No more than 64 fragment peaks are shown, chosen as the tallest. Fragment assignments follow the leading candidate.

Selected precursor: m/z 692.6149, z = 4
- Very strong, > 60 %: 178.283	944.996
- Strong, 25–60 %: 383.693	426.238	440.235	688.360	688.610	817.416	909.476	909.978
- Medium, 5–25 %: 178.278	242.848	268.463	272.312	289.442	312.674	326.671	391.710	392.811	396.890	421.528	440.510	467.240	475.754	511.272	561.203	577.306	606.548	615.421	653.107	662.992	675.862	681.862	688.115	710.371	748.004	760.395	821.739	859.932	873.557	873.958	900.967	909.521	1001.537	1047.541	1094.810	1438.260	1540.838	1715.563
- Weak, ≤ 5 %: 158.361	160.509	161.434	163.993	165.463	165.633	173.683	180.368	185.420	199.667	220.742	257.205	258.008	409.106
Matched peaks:
  760.395 y14^2
  817.416 y15^2 +N
  873.958 y16^2 +L
  909.476 y17^2 +A
  944.996 y18^2 +A
  1001.537 y19^2 +I
  326.671 b5^2
  383.693 b6^2 +N
  440.235 b7^2 +I
  475.754 b8^2 +A
  511.272 b9^2 +A
  900.967 y17-NH3^2
  467.240 b8-NH3^2
  688.115 precursor-H2O^4
  688.360 precursor-NH3^4
  688.610 precursor-NH3^4 isotope
  909.978 y17^2 isotope
Candidate peptides:
#1 MRINHNIAALNTLNRLSSNNSASQK 90%
Modifications: none | Chemical formula: C113H195N41O38S | Precursor error: -0.1 ppm | Bonds covered: 7 of 24 | Taxon: Bacillus subtilis | Residues the ladder does not order: M1-H5, T12-K25

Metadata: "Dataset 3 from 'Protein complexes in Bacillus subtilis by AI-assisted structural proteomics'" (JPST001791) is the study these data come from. The sample derives from Bacillus subtilis subsp. subtilis str. 168. Cells crosslinked in suspension with DSSO, lysed; soluble proteome fractionated by protein SEC into pools; tryptic digestion; crosslinked peptides enriched by SCX and separated by peptide SEC; Orbitrap Fusion Lumos or Q Exactive HF LC-MS/MS. Sample details: strain: 168; material: cells, soluble proteome; treatment: in-cell crosslinking with DSSO; extract: crosslinked peptides enriched by cation exchange and size exclusion chromatography. The protease used was trypsin. MS/MS acquired on Orbitrap Fusion Lumos.